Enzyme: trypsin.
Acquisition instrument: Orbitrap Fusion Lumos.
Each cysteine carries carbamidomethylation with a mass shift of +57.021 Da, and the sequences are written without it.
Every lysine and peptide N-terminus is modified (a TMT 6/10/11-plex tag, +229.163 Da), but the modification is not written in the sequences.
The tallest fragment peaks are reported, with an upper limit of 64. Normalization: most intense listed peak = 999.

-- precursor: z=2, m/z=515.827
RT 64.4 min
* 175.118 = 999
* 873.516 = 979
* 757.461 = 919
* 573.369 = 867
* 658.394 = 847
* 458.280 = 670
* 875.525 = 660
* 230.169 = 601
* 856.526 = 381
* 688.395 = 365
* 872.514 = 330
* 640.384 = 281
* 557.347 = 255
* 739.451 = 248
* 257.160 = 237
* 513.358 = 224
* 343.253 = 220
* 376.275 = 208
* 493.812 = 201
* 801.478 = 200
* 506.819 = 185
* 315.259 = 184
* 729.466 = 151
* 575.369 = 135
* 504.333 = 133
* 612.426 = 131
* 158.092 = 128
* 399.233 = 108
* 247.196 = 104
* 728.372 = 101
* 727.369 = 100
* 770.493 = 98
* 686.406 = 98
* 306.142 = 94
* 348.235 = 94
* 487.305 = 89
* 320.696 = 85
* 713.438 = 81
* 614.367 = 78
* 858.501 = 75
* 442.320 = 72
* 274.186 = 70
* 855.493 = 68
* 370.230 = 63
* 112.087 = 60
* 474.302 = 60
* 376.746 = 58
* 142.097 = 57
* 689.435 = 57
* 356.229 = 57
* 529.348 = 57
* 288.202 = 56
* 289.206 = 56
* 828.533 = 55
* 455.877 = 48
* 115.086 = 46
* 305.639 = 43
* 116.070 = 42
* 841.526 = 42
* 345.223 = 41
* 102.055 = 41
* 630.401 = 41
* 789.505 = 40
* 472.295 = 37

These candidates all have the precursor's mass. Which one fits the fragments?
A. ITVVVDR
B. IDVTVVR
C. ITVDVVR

B
Number of matched b and y ions: 4 for A, 11 for B and 7 for C.

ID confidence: confident, 99%
Ion assignments: {"y1": 175.12, "b5": 757.46, "y5": 573.37, "b4": 658.39, "b2": 458.28, "intact tag": 230.17, "b6": 856.53, "y6": 688.40, "b4-H2O": 640.38, "b3": 557.35, "b5-H2O": 739.45, "y2-NH3": 257.16, "b1": 343.25, "precursor-H2O²⁺": 506.82, "a1": 315.26, "a5": 729.47, "y1-NH3": 158.09, "y2": 274.19, "R-NH3 immonium": 112.09, "y4": 474.30, "y3-NH3": 356.23, "a3": 529.35, "a6": 828.53, "a4": 630.40}